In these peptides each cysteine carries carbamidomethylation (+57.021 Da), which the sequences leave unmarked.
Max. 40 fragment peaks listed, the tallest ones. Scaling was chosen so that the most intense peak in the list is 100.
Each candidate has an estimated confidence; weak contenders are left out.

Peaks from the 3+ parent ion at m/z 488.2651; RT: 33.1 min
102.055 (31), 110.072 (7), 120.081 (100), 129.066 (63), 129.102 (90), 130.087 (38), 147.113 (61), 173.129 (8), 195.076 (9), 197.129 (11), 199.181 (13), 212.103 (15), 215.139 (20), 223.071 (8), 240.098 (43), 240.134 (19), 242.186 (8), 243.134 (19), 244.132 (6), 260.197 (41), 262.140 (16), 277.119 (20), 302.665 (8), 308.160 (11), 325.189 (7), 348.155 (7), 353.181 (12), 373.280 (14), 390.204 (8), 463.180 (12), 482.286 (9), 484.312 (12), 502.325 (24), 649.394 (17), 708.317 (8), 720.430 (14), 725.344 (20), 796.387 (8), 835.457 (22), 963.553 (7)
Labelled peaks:
  147.113 y1 +K
  260.197 y2 +L
  373.280 y3 +I
  502.325 y4 +E
  649.394 y5 +F
  720.430 y6 +A
  835.457 y7 +D
  963.553 y8 +K
  129.102 y1-H2O
  130.087 y1-NH3
  242.186 y2-H2O
  484.312 y4-H2O
  240.098 b2-H2O
  353.181 b3-H2O
  725.344 b6-H2O
  796.387 b7-H2O
  102.055 a1
  215.139 int. LE-CO
  243.134 int. LE
  244.132 int. KD
  277.119 int. FE
  348.155 int. AFE
  390.204 int. FEI
  463.180 int. DAFE
  120.081 F immonium
Peptide: EQLEKDAFEILK
Confidence: 99%
Alternative assignments: n/a
PTMs: none
Monoisotopic mass: 1461.7715 Da
Organism: Echinococcus multilocularis
Neutral mass: 1461.773 Da
Order not shown by the fragments: E1-E4

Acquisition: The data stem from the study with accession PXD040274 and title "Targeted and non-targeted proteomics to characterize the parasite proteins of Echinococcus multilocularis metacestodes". The specimen is from Echinococcus multilocularis. Sample conditions: material: metacestode vesicle tissue; method: nanoLC C18, Q Exactive, data-dependent label-free. Enzyme used for proteolysis: trypsin. Fragmentation used: HCD.